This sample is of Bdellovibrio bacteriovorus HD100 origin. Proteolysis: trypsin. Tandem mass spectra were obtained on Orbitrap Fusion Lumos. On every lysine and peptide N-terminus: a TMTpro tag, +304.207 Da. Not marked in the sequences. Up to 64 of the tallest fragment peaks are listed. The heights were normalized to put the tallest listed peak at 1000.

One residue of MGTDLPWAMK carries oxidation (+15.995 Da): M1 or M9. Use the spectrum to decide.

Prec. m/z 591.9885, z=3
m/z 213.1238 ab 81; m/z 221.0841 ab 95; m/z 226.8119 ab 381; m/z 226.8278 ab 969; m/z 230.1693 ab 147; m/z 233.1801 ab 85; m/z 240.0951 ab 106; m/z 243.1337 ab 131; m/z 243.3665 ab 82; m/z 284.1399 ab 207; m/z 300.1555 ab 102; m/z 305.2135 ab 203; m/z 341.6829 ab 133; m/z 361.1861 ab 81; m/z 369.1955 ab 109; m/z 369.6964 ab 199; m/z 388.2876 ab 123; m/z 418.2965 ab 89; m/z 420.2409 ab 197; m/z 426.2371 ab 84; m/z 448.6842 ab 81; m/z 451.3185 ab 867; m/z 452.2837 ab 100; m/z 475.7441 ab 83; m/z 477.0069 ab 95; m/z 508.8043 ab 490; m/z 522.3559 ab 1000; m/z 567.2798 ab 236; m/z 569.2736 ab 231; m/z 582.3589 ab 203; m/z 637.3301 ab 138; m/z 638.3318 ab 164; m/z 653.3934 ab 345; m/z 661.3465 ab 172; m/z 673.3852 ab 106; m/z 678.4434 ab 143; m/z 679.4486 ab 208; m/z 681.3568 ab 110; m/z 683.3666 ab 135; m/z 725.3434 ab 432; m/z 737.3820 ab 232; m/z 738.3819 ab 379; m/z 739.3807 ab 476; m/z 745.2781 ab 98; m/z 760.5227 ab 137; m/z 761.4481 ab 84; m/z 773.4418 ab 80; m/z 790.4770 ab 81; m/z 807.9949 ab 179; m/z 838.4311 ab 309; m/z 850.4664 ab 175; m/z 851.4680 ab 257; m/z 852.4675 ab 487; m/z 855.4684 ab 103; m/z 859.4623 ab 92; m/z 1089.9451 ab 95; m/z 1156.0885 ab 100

The peptide is M[+15.9949]GTDLPWAMK, with the modification on M1. M1 accounts for y2 at 582.3589, y3 at 653.3934 and b4 at 725.3434, which M9 cannot do.

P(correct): 99%
Assignments: y1 = 451.3185, y2 = 582.3589, y3 = 653.3934, y4²⁺ = 420.2409, b4 = 725.3434, b5 = 838.4311, b4-CH4SO = 661.3465, intact tag = 305.2135